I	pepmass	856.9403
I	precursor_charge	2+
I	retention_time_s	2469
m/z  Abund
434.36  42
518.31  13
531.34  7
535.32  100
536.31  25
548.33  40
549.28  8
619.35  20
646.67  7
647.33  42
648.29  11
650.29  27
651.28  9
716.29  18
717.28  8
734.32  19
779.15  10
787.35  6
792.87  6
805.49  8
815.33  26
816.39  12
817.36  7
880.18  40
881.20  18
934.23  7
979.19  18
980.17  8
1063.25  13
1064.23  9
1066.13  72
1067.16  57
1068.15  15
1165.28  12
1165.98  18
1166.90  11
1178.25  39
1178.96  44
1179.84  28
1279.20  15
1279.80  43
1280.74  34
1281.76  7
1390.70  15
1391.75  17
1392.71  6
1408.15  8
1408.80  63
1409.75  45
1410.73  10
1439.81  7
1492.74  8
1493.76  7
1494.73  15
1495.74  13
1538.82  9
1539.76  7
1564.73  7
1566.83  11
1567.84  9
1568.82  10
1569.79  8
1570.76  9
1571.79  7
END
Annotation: y4 (535.32) | y5 +D (650.29) | y6 +E (779.15) | y7 +T (880.18) | y11 (1279.80) | b1 +[iTRAQ8plex]-E (434.36) | b2 +N (548.33) | b3 +V (647.33) | b4 +S (734.32) | b10 (1439.81) | b11 +V (1538.82) | y4-NH3 (518.31) | b2-NH3 (531.34) | b4-H2O (716.29) | b5-H2O (815.33) | a3 (619.35) | a5 (805.49) | y4+i (536.31) | b2+i (549.28) | b3+i (648.29) | y5+i (651.28) | y7+i (881.20) | y11+i (1280.74) | b11+i (1539.76)
Putative peptide: [iTRAQ8plex]-ENVSVTEDNFVR, probability 99%
Precursor mass error: -1.4 ppm; Bond coverage: 10 of 11; Measured neutral mass: 1711.866 Da

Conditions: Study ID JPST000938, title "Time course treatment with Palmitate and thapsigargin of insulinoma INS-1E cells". Derived from Rattus rattus. The sample: material: INS-1E insulinoma cells; strain: INS-1E. Protein cleavage by trypsin. Precursors were fragmented using CID; instrument: LTQ Orbitrap Velos. MS2 resolution: low (0.5 m/z tolerance).